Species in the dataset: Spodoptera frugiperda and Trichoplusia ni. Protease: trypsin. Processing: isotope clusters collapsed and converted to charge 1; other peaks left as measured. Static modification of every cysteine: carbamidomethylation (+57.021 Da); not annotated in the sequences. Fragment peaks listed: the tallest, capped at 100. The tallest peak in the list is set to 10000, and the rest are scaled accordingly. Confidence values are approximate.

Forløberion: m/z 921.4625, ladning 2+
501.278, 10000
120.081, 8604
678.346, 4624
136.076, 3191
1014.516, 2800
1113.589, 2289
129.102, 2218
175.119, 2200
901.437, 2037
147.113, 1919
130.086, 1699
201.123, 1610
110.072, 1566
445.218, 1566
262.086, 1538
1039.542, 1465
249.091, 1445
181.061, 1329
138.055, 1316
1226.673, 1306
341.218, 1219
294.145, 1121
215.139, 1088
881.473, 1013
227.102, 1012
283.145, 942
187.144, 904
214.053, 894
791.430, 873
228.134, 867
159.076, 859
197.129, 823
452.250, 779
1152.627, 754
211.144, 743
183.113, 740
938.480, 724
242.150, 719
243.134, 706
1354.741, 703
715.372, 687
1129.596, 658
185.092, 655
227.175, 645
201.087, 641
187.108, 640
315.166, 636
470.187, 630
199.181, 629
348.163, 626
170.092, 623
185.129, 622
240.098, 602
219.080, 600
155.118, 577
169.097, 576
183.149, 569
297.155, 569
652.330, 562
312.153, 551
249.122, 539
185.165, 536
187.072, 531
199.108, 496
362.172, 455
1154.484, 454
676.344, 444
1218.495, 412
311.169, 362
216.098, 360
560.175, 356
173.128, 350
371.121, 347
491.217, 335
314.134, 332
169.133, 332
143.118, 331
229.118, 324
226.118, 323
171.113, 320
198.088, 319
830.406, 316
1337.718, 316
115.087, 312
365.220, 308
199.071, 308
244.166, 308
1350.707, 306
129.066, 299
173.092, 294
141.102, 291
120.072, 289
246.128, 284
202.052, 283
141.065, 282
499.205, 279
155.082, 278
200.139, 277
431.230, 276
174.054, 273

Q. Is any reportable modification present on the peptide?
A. Yes, it carries oxidation on M2.

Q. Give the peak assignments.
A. 120.081 is imm F, 129.102 is y1-H2O+, 130.086 is y1-NH3+, 147.113 is y1+, 198.088 is b2-CH4SO+, 200.139 is y2-H2O+, 201.123 is y2-NH3+, 262.086 is b2+, 314.134 is internal PES, 341.218 is internal NLI, 365.220 is y3+, 452.250 is y4+, 560.175 is b5-NH3+, 678.346 is y6+, 791.430 is y7+, 1039.542 is y9+, 1152.627 is y10+

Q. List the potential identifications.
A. NM[Oxidation]SNNLITFLPESFAK
Confidence in the match: 99%

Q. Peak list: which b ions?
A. b2.

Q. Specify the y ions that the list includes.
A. y1, y3, y4, y6, y7, y9 and y10.